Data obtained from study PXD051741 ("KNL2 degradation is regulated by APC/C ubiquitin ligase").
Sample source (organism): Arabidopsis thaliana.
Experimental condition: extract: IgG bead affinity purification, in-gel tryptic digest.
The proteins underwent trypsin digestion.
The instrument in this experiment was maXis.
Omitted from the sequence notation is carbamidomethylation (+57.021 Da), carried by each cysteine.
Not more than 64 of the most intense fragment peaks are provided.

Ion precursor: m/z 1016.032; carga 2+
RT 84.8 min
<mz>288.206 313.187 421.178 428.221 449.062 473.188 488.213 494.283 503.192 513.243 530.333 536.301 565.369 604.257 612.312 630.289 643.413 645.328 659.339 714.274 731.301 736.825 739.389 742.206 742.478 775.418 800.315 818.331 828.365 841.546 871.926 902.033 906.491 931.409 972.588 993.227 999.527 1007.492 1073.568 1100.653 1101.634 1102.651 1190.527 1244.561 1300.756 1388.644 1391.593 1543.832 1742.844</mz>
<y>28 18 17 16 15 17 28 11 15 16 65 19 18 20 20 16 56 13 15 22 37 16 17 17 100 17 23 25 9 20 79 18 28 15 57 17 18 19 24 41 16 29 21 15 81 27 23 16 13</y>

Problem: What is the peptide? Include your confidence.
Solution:
- VSDWNESLQMVVLELIR - confident, 99%

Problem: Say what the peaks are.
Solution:
742.48  y6
1300.76  y11
530.33  y4
972.59  y8
643.41  y5
1100.65  y9
731.30  b6
488.21  b4
288.21  y2
1388.64  b12
818.33  b7
800.32  b7-H2O
714.27  b6-NH3
1190.53  b10
841.55  y7
1543.83  y13
503.19  SDWN internal
931.41  b8